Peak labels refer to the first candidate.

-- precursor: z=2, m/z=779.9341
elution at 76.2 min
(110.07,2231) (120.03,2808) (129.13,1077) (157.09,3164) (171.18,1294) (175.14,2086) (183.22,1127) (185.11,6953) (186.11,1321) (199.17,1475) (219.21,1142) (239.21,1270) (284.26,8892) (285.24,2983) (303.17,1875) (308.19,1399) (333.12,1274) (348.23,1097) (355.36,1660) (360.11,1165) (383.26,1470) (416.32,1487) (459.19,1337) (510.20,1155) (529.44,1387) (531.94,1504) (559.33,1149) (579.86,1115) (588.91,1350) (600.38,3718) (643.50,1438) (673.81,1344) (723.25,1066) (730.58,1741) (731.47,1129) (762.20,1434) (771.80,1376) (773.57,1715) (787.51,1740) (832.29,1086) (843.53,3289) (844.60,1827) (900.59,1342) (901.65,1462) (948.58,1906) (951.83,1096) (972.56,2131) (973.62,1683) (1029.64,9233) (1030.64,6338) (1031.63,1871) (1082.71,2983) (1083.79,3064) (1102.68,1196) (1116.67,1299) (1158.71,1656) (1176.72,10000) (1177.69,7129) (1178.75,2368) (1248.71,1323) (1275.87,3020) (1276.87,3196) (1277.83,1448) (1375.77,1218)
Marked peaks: y1 +R (175.14); y2 +Q (303.17); y3 +L (416.32); y4 +L (529.44); y5 +A (600.38); y7 +NE (843.53); y8 +E (972.56); y9 +G (1029.64); y10 +F (1176.72); y10^2 (588.91); y11 +V (1275.87); b2 +AI (185.11); b3 +V (284.26); b4 +V (383.26); y10-18 (1158.71); a4 (355.36); a6 (559.33); a2 or y1-18 (157.09); imm. F (120.03); y7 isotope (844.60); y8 isotope (973.62); y10 isotope (1177.69)
ID: AIVVFGENEALLQR
Chance of being right: 99%
Other candidates: none found
Mods: none; Backbone bonds with an ion: 11 of 13; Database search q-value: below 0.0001; Observed mass: 1557.854 Da; Residues the ladder does not order: A1-I2, N8-E9

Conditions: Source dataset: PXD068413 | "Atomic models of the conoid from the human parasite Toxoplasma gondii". The sample was prepared from Toxoplasma gondii. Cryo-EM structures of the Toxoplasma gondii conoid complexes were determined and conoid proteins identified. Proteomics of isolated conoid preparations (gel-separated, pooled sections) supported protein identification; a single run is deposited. Protein digestion was performed with trypsin. For these measurements the instrument was Orbitrap Eclipse. Fragment m/z values are accurate only to about 0.5.